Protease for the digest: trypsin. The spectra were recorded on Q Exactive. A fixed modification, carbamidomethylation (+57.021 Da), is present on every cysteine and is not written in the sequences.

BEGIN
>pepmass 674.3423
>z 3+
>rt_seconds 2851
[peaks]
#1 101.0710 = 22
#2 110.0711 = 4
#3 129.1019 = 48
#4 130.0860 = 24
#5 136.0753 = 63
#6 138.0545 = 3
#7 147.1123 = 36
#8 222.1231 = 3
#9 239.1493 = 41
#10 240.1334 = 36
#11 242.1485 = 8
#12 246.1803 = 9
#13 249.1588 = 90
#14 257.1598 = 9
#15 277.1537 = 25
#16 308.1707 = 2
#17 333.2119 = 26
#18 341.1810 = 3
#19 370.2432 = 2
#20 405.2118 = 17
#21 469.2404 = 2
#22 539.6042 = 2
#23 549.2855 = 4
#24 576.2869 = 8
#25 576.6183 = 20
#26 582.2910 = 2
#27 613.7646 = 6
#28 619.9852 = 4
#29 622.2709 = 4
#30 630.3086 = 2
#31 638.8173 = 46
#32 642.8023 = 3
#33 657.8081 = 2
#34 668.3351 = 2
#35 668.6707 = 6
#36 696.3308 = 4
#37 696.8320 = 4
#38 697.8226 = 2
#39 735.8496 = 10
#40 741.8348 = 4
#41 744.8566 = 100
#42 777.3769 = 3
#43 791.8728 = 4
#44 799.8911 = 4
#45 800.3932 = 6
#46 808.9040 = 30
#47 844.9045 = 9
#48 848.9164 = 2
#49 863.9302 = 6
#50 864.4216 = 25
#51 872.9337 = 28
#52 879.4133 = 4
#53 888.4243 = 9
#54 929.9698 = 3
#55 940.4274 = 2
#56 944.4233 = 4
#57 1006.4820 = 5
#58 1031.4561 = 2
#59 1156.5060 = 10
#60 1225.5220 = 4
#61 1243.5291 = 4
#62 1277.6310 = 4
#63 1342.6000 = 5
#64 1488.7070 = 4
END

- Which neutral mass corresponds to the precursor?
  2020.005 Da, found by subtracting 1.00728 from the m/z and multiplying the difference by 3.

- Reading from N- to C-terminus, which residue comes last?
  K (lysine).

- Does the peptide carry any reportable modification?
  Negative.

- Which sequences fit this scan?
  YIQKPDNRPCSITDSVK (99%)

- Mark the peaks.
  imm Q	101.0710
y1-H2O	129.1019
y1-NH3	130.0860
imm Y	136.0753
y1	147.1123
int IQ	242.1485
y2	246.1803
a2	249.1588
int QK	257.1598
b2	277.1537
y3	333.2119
int KPD	341.1810
int IQK	370.2432
b3	405.2118
int QKPD	469.2404
y14+++	539.6042
y5	549.2855
y15+++	582.2910
y16+++	619.9852
y11-NH3++	630.3086
y11++	638.8173
parent-H2O+++	668.3351
parent-NH3+++	668.6707
y12++	696.3308
y12++ isotope	696.8320
y13-H2O++	735.8496
y13++	744.8566
y14-H2O++	799.8911
y14-NH3++	800.3932
y14++	808.9040
b14++	844.9045
y15-H2O++	863.9302
y15-NH3++	864.4216
y15++	872.9337
b15-H2O++	879.4133
b15++	888.4243
y9	1006.4820
y13	1488.7070